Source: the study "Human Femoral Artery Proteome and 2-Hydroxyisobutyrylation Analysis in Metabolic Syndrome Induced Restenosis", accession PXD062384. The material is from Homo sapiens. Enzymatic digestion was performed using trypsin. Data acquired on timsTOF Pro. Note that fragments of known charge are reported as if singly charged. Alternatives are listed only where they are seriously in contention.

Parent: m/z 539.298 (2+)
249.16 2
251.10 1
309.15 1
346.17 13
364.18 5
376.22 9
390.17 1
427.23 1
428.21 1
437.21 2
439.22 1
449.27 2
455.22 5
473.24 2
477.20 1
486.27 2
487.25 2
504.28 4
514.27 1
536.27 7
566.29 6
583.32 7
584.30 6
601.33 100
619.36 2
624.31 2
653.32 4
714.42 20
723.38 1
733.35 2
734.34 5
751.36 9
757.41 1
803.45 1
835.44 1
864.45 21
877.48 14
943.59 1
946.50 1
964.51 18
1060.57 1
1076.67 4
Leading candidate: LSYIPQTQK
Match probability: 0.99
Modified residues: none
Formula: C49H80N12O15
Calculated monoisotopic mass: 1076.5866 Da
Intensity explained: 71%
Bonds covered: 6 of 8
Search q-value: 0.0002
Source protein: Isoform 2 of Synaptopodin-2 (SYNPO2, Q9UMS6-2)
Measured neutral mass: 1076.581 Da
Peak labels: {"y_5": 601.33, "y_6": 714.42, "y_8": 964.51, "y_7": 877.48, "b_3-H2O": 346.17, "y_3": 376.22, "y_5-H2O": 583.32, "y_5-NH3": 584.30, "b_3": 364.18, "internal PQTQ": 455.22, "y_4": 504.28, "y_4-NH3": 487.25, "y_4-H2O": 486.27, "y_8-H2O": 946.50, "internal SY": 251.10}